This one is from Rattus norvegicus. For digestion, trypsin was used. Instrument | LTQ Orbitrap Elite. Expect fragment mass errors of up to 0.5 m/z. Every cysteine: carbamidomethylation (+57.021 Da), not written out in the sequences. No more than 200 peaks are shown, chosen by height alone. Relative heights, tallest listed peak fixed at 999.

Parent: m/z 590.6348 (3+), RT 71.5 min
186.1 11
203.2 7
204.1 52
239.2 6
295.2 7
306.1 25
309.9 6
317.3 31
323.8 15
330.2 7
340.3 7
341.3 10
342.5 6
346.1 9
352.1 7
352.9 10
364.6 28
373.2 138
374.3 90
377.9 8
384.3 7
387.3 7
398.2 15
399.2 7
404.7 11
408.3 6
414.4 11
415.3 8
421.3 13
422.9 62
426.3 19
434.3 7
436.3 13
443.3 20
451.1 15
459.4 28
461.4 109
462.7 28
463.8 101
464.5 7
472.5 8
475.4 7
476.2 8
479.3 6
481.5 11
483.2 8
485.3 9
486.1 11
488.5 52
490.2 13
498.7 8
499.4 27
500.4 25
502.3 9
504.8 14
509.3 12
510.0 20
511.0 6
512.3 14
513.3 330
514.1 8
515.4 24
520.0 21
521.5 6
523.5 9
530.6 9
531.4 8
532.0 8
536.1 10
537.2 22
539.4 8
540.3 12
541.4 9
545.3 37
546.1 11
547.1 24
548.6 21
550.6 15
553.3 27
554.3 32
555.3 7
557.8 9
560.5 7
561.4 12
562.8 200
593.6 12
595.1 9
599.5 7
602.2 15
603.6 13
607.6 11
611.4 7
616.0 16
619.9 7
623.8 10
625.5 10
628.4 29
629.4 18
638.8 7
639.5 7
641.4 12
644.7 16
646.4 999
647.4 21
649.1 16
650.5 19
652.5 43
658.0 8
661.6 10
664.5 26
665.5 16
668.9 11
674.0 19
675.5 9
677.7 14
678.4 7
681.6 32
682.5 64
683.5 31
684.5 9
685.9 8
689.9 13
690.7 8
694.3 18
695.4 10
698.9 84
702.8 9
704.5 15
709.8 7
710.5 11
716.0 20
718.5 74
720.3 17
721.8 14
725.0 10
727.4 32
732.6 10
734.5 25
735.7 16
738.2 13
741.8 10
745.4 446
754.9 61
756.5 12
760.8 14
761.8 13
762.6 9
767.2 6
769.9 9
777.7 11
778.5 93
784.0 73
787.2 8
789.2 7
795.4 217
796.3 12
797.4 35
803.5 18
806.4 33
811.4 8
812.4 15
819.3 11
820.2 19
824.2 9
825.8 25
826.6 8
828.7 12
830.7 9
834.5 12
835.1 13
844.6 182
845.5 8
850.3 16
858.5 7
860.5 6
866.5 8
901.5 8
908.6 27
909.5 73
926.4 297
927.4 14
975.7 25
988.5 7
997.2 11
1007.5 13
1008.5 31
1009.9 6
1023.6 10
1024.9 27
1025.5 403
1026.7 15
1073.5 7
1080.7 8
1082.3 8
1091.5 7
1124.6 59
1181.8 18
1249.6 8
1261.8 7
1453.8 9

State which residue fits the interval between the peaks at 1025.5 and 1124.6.
The gap is 99.1, which matches valine (V), residue mass 99.1.

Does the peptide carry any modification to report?
Negative.

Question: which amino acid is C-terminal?
Lysine, i.e. K.

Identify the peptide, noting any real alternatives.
{"TGFDFNIMVVGQSGLGK": "near certain, 99%"}

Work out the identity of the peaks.
646.4 (y7); 745.4 (y8); 1025.5 (b9); 513.3 (b9++); 926.4 (b8); 795.4 (b7); 562.8 (b10++); 844.6 (y9); 373.2 (y8++); 461.4 (y5); 463.8 (b8++); 778.5 (b7-NH3); 374.3 (y4); 698.9 (b13++); 718.5 (b14-H2O++); 784.0 (b15++); 422.9 (y9++); 1124.6 (b10); 204.1 (y2); 488.5 (y10++); 797.4 (y15-H2O++); 806.4 (y15++); 1008.5 (b9-NH3); 317.3 (y3); 628.4 (y7-H2O); 306.1 (b3); 975.7 (y10); 647.4 (y7 iso1); 1026.7 (b9 iso1); 927.4 (b8 iso1); 796.3 (b7 iso1); 845.5 (y9 iso1)

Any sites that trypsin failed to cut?
None.

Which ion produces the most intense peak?
The peak at m/z 646.4 is the ion y7, which here means the last 7 residues (GQSGLGK), charge 1+.

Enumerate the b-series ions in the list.
b3, b7, b8, b9, b10, b13 and b15.

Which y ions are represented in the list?
y2, y3, y4, y5, y7, y8, y9, y10 and y15.